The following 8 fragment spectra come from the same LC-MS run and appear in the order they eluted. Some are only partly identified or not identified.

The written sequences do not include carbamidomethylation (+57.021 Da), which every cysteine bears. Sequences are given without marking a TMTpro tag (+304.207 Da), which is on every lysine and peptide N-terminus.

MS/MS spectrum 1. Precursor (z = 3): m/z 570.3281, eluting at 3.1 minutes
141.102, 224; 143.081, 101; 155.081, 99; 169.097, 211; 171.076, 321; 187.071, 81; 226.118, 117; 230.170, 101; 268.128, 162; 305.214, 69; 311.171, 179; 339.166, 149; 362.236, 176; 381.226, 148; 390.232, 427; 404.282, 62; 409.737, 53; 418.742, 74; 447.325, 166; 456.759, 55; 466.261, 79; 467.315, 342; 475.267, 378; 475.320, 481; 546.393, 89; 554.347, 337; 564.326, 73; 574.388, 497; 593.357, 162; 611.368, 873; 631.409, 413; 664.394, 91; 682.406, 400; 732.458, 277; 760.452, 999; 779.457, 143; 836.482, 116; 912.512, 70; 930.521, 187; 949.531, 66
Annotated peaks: none
Call: unknown

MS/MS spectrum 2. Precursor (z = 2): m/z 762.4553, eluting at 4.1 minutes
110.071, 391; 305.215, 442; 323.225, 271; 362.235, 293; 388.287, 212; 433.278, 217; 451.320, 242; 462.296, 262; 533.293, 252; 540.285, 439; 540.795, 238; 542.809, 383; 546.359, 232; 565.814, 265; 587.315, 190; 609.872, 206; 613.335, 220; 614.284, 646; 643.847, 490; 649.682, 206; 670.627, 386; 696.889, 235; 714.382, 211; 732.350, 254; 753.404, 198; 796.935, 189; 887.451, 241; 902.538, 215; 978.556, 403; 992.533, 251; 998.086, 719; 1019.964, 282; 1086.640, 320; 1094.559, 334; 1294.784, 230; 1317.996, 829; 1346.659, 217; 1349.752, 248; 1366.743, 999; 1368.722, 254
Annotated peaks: 451.320 y1; 978.556 y6; 362.235 b1; 433.278 b2; 546.359 b3; 902.538 b6; 305.215 cleaved tag
Call: GAINIENGK (weak, 60%)

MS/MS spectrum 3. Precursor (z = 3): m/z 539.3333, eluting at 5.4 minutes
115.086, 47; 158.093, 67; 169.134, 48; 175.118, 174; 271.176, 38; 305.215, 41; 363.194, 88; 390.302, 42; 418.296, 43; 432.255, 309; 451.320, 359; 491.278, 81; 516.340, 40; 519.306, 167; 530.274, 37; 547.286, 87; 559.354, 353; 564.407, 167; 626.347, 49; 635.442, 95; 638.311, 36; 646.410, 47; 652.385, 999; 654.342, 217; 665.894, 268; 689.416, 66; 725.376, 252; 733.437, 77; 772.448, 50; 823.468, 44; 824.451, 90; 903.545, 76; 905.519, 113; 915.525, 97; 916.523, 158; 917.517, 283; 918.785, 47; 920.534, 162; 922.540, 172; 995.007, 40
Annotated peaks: 451.320 y1; 564.407 y2; 635.442 y3; 491.278 b2; 654.342 b3; 725.376 b4; 824.451 b5; 626.347 a3; 305.215 cleaved tag
Call: GEYAVRAIK with an M+1 precursor (very strong, 99%)

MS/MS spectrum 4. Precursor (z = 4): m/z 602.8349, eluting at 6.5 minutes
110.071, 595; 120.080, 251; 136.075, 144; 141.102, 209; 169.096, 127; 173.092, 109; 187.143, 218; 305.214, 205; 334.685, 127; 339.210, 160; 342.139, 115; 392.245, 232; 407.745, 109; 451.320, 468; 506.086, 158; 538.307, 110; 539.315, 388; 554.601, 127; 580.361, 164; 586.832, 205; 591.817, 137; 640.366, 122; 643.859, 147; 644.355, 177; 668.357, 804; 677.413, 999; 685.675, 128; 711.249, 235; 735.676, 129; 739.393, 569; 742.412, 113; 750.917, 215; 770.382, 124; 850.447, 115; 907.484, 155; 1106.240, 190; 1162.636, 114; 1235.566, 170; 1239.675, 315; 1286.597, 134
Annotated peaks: 451.320 y1; 580.361 y2; 677.413 y3; 339.210 y3^2; 407.745 y4^2; 586.832 y8^2; 643.859 y9^2; 750.917 y11^2; 392.245 b1; 539.315 b2; 668.357 b3; 739.393 b4; 907.484 b6; 742.412 y11-17^2; 640.366 a3; 141.102 internal AP-28; 169.096 internal AP; 173.092 internal AT; 110.071 imm(H); 120.080 imm(F); 305.214 cleaved tag; 644.355 y9^2 isotope
Call: SFEAPATINSASLHPEK with an M+1 precursor (very strong, 99%)

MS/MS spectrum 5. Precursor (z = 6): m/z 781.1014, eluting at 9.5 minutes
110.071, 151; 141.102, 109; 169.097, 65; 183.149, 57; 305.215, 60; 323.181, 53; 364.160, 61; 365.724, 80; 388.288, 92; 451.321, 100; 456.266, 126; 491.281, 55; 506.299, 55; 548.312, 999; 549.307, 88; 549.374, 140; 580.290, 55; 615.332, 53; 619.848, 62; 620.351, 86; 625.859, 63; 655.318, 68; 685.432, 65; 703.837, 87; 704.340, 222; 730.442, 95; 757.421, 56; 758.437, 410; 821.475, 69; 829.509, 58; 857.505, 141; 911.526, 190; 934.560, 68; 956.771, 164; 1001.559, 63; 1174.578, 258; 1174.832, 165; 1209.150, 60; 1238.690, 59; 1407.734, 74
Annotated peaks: 451.321 y1; 685.432 y3; 911.526 y5; 456.266 y5^2; 1238.690 y8; 619.848 y8^2; 491.281 b2; 758.437 b5; 857.505 b6; 730.442 a5; 829.509 a6; 364.160 internal PEH; 1001.559 internal PIKDQD; 110.071 imm(H); 305.215 cleaved tag; 620.351 y8^2 isotope
Call: GEGPIVPAPVKDEGPMVSAPIKDQDPMVPEHPK with an M+3 precursor (weak, 60%)

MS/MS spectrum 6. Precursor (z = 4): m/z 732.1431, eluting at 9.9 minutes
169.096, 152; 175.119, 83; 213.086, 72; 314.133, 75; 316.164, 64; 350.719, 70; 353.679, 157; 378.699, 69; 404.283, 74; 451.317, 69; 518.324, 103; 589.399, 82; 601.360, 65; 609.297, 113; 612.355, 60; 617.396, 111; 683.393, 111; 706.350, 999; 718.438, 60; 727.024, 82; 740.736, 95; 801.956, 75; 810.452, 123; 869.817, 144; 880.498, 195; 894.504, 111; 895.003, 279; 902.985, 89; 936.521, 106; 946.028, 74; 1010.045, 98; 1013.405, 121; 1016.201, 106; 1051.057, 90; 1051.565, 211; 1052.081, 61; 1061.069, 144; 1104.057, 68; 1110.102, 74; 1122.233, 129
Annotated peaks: 175.119 y1; 609.297 y5; 706.350 y6; 353.679 y6^2; 404.283 b1; 518.324 b2; 617.396 b3; 718.438 b4; 810.452 b12^2; 894.504 b14^2; 801.956 b12-17^2; 936.521 b15-17^2; 1051.057 b17-18^2; 1051.565 b17-17^2; 589.399 a3; 169.096 internal PA; 316.164 internal PAF; 895.003 b14^2 isotope
Call: VNVTVDYIRPASPATETVPAFSER with an M+2 precursor (strong, 90%)

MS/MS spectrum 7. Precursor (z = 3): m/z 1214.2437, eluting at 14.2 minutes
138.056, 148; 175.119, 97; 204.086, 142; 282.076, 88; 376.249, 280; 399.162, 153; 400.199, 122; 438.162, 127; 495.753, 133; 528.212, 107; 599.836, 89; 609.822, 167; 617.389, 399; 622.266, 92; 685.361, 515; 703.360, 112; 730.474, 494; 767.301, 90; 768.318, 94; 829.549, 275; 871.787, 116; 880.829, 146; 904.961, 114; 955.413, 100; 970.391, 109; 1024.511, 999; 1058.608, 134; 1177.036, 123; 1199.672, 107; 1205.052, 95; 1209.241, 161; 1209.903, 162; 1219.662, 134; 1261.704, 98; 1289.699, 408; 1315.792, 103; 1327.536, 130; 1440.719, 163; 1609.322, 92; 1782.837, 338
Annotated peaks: 175.119 y1; 685.361 y6; 1024.511 y9; 376.249 b1; 617.389 b4; 730.474 b5; 829.549 b6; 1058.608 b8; 1289.699 b10; 399.162 internal PDW
Call: ALGALVDNCAPGLCPDWEAWDPNQPVENAR with an M+1 precursor (strong, 90%)

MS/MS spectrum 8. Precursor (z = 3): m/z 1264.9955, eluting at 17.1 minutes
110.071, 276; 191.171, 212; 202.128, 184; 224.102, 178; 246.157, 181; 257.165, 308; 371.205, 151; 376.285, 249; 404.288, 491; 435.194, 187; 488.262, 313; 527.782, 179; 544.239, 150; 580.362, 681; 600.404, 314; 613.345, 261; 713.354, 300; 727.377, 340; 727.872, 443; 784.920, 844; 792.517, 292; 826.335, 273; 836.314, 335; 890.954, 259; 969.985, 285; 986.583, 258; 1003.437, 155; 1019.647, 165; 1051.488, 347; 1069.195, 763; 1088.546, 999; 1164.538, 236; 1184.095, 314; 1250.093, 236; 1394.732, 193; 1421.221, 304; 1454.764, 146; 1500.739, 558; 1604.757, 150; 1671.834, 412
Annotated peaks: 580.362 y2; 792.517 y4; 404.288 b1; 600.404 b3; 986.583 b7; 1454.764 b11; 727.872 b11^2; 1500.739 b25^2; 376.285 a1; 110.071 imm(H)
Call: VPVSEGLEHSDLPDGTGEFLDAWLMLVEK with an M+1 precursor (strong, 85%)

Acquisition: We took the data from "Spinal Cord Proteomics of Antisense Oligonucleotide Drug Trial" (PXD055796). This sample is of Homo sapiens origin. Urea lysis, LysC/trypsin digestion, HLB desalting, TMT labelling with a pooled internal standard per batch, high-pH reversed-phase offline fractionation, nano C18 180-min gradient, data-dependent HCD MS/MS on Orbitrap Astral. Protease: trypsin. How were the spectra acquired? On Orbitrap Astral, using HCD.